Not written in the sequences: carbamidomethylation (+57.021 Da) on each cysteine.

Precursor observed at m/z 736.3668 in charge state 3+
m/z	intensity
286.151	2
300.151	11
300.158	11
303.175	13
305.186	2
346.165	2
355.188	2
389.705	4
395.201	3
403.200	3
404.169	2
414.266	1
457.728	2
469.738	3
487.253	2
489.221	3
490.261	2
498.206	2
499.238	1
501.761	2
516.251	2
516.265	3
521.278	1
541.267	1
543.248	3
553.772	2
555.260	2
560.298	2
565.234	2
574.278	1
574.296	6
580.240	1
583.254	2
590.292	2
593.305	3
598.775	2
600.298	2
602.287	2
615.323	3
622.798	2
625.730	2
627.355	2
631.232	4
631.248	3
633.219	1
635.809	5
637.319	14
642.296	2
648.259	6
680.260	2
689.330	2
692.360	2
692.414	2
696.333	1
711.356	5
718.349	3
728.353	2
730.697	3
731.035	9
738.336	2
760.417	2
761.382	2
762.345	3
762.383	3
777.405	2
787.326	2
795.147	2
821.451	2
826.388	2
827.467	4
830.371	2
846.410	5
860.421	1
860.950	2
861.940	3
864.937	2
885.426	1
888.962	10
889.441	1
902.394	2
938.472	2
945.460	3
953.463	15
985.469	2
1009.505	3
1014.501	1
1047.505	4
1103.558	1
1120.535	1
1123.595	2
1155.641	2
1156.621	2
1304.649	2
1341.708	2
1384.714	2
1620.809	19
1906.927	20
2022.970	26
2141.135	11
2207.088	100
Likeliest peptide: LADMGVTHLALEASSHGVDQR
Match confidence: 0.99
Theoretical neutral mass: 2206.0801 Da | Mass error: -0.7 ppm | Bonds covered: 12 of 20 | Order not fixed by the main ion series: G5-V6, T7-L9, E12-A13, G17-D19, Q20-R21
Explained peaks:
* 303.175 = y2
* 574.296 = y5
* 711.356 = y6
* 885.426 = y8
* 543.248 = y10++
* 1620.809 = y15
* 888.962 = y17++
* 2022.970 = y19
* 1047.505 = y20++
* 300.158 = b3
* 938.472 = b9
* 469.738 = b9++
* 1009.505 = b10
* 286.151 = y2-NH3
* 945.460 = y18-H2O++
* 1304.649 = b13-H2O
* 730.697 = p-NH3+++
* 2207.088 = p
* 395.201 = int GVTH

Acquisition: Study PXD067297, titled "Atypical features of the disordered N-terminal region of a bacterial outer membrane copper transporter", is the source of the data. Sample from Caulobacter vibrioides NA1000. Recorded for this sample: strain: NA1000; medium: PYE. enzyme=trypsin. MS used: timsTOF Pro.